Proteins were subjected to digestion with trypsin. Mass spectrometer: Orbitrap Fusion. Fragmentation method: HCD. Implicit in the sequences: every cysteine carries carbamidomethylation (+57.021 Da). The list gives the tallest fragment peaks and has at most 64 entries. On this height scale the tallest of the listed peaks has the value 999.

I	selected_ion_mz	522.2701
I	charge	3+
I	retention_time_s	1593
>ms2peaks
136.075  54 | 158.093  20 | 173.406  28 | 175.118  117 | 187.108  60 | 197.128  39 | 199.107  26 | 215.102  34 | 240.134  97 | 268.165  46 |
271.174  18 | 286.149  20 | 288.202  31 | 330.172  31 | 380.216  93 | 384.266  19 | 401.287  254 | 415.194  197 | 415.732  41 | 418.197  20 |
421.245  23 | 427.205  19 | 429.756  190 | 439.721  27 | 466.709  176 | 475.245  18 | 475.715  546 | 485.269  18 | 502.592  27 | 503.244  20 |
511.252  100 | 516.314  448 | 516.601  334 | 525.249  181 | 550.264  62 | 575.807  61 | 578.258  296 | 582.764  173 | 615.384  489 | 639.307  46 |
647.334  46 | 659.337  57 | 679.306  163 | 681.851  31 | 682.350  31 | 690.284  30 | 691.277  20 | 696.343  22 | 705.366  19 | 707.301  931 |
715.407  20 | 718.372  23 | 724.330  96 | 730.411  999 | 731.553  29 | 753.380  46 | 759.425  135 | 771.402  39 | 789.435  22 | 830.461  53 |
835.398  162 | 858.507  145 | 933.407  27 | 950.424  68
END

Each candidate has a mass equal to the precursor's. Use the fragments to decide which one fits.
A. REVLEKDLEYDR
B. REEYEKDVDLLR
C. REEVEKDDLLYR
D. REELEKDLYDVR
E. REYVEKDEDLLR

B (REEYEKDVDLLR).

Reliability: 99%
What each peak is: immonium Y 136.075, y1-NH3 158.093, y1 175.118, internal-DV-CO 187.108, internal-DV 215.102, y2-NH3 271.174, b2 286.149, y2 288.202, y3-NH3 384.266, y3 401.287, b3 415.194, b6²⁺ 418.197, y7-NH3²⁺ 421.245, y7²⁺ 429.756, b7-H2O²⁺ 466.709, b7²⁺ 475.715, y8-H2O²⁺ 485.269, y4 516.314, precursor-NH3³⁺ 516.601, b8²⁺ 525.249, a4 550.264, y9²⁺ 575.807, b4 578.258, b9²⁺ 582.764, y5 615.384, b10²⁺ 639.307, a5 679.306, y11-NH3²⁺ 696.343, b5 707.301, y6 730.411, b6 835.398, y7 858.507, b7 950.424